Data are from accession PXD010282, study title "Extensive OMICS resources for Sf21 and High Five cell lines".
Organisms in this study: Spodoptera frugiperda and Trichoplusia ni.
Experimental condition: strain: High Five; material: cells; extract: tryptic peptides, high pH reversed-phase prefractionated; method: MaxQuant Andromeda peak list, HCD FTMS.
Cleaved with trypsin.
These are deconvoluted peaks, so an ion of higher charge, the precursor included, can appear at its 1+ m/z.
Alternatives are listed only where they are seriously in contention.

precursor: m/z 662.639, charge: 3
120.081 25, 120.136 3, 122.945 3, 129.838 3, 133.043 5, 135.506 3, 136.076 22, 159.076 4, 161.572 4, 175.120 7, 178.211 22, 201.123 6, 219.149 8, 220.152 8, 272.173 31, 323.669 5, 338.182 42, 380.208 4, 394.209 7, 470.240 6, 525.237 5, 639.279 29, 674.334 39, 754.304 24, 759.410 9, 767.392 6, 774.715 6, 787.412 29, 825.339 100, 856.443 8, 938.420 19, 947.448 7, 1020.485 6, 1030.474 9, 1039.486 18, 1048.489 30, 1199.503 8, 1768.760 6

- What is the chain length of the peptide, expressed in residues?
  The peptide has 17 residues.

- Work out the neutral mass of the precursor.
  It is 1984.895 Da, since (m/z − 1.00728) × 3 gives that value.

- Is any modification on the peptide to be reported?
  Yes. To report: carbamidomethylation on C8.

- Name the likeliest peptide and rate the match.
  ERPGSFLC[Carbamidomethyl]TIADGEDYR, probability 0.99

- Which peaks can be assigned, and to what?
  immonium F 120.08
immonium C(cam) 133.04
immonium Y 136.08
y1 175.12
y2 338.18
b7(2+) 394.21
y5 639.28
b6 674.33
y6 754.30
b7 787.41
y7 825.34
y8 938.42
b8 947.45
b9-H2O 1030.47
y9 1039.49
b9 1048.49
y10 1199.50

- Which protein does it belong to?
  Cerebellar degeneration-related protein 2-like isoform X1 (LOC118267337, A0A9R0E5A9, Spodoptera frugiperda), residues 473 to 489 (other genes whose proteins hold it: 2).